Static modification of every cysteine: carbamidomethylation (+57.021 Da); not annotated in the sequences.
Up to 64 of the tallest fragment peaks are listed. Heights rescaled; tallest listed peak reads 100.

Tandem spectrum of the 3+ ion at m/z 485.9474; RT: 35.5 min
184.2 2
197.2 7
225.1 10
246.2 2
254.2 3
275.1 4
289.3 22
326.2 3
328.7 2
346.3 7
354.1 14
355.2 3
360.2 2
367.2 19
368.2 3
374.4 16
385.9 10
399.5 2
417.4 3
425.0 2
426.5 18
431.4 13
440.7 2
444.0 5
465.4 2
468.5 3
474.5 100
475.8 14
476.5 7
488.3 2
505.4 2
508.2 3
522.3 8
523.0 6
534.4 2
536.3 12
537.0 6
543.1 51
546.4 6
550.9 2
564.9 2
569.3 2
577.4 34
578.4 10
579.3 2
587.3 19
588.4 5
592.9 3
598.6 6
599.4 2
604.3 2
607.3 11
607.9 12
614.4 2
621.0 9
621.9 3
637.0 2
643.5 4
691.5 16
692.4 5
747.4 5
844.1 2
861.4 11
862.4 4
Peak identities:
225.1,b2-H2O
254.2,y2
289.3,y5^2
346.3,y6^2
354.1,b3-H2O
355.2,b3-H2O M+1
367.2,y3
368.2,y3 M+1
374.4,b6-H2O^2
426.5,y7^2
431.4,b7-H2O^2
475.8,y8^2
536.3,b9-H2O^2
543.1,y9^2
577.4,y5
578.4,y5 M+1
587.3,b5-H2O
607.3,y10^2
691.5,y6
692.4,y6 M+1
861.4,b7-H2O
862.4,b7-H2O M+1
Call: ELEK[Label:13C(6)]VCNPIITK[Label:13C(6)] [99%]
Mods: a heavy SILAC label on K4 and a heavy SILAC label on K12 | Formula: C51[13C]12H110N16O20S | Calculated mass: 1454.8206 Da | Precursor mass error: -0.1 ppm | Intensity explained: 55% | Cleavages seen: 8 of 11 | Organism: Mus musculus | Neutral mass: 1454.820 Da

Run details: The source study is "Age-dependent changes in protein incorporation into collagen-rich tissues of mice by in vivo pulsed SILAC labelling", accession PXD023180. Derived from Mus musculus. Sample details: treatment: pulsed SILAC heavy lysine diet. Proteins were digested with trypsin. MS/MS fragmentation: CID. Fragments were measured at unit resolution, so match them within 0.5 m/z.